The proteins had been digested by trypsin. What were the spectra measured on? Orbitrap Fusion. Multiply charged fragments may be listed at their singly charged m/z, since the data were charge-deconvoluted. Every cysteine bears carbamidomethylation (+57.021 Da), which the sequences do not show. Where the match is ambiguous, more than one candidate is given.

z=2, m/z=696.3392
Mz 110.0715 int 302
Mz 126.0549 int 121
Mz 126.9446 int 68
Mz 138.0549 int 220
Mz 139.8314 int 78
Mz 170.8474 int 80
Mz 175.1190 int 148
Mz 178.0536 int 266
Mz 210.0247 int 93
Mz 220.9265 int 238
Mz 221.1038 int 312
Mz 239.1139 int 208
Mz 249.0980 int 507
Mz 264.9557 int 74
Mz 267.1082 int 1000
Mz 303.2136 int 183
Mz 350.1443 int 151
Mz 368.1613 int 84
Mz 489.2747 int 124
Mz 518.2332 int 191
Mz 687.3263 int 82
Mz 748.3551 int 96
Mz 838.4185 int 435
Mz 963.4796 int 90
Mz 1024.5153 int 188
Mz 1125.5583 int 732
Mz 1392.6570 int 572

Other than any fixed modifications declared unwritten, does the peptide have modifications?
No modifications to list.

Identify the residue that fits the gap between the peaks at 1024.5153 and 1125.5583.
Delta = 101.0430; match: threonine (T) (residue mass 101.0477).

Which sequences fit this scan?
  EHTSVWYADRK	99%

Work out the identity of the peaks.
immonium H	110.0715
a2	239.1139
b2-H2O	249.0980
b2	267.1082
y2	303.2136
b3-H2O	350.1443
b3	368.1613
y4	489.2747
prec-H2O²⁺	687.3263
y6	838.4185
y8	1024.5153
y9	1125.5583

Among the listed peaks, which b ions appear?
b2 and b3.

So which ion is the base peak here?
Ion b2 is the peak at m/z 267.1082: the first 2 residues (EH), charge 1+.